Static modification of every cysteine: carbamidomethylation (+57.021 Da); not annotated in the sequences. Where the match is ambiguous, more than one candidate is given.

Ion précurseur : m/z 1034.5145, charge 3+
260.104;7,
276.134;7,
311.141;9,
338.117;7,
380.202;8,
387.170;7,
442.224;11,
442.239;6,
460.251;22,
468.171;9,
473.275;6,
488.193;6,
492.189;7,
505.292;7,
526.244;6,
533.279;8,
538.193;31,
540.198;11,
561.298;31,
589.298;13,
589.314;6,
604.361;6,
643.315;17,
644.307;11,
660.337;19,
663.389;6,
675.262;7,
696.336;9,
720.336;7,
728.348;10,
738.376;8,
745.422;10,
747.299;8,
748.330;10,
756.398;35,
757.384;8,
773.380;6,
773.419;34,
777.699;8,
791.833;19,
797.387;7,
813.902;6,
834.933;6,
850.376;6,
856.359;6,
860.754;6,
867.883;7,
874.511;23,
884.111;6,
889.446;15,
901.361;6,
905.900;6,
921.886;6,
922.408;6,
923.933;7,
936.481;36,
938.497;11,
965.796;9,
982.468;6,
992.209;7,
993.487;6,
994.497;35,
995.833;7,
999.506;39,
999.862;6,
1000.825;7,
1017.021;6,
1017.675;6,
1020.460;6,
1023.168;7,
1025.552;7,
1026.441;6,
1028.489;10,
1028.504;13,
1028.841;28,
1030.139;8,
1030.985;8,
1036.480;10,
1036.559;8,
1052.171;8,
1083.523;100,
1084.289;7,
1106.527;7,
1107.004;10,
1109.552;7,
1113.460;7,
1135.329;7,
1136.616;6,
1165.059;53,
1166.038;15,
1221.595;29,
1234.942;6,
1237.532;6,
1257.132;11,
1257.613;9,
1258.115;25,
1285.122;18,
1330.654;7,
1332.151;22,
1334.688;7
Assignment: QAELFALYPSVDEEDAVEIRPVPECPK
Confidence: probable
Molecular formula: C138H213N33O46S
Calculated monoisotopic mass: 3100.5063 Da
Bond coverage: 7 of 26
Neutral mass: 3100.522 Da
Order not fixed by the main ion series: Q1-L4, P9-D12, E13-P23, E24-K27
Peak labels: 387.170 y3-NH3, 442.224 b4, 589.298 b5, 643.315 b6-NH3, 660.337 b6, 745.422 a7, 756.398 b7-NH3, 773.419 b7, 936.481 b8, 982.468 y17-H2O^2+, 1028.504 precursor-H2O^3+, 1028.841 precursor-NH3^3+, 1083.523 y19^2+, 1165.059 y20^2+, 1221.595 y21^2+, 1257.132 y22^2+, 1285.122 b23^2+, 1330.654 y23^2+, 1334.688 b12

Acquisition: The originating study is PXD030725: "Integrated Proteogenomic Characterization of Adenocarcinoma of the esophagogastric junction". Species of origin: Homo sapiens. Sample details: material: esophagogastric junction tissue. Digested with trypsin. Mass spectrometer used: autoflex.